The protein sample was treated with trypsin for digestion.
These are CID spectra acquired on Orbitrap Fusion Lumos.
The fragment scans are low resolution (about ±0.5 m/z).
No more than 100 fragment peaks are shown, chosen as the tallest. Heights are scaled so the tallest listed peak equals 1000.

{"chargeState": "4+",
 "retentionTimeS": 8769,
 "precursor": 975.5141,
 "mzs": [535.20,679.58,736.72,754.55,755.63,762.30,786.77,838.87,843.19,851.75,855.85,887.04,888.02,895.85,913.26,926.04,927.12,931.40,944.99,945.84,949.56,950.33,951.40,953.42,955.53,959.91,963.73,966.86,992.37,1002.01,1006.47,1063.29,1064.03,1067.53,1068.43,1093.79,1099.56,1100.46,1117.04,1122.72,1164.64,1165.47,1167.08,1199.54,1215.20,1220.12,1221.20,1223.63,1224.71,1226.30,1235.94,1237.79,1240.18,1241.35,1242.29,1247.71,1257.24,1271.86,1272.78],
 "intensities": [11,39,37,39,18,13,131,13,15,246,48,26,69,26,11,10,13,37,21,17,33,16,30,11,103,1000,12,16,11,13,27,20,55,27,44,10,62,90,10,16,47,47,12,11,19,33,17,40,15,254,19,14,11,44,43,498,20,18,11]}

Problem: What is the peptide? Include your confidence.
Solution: {"(+304.21)-TELNYK(+304.21)NTEPVLDSDGSYFM(+15.99)YSK(+304.21)LR": "very high, 99%"}

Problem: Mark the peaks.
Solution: 944.99 [y13²⁺]; 679.58 [b6²⁺]; 851.75 [b9²⁺]; 949.56 [b11²⁺]; 1100.46 [y6-NH3]; 1247.71 [y7-NH3]; 786.77 [y10²⁺ or b8²⁺]

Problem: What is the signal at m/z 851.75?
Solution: It is b9²⁺ at m/z 851.75: the first 9 residues (TELNYKNTE), charge 2+.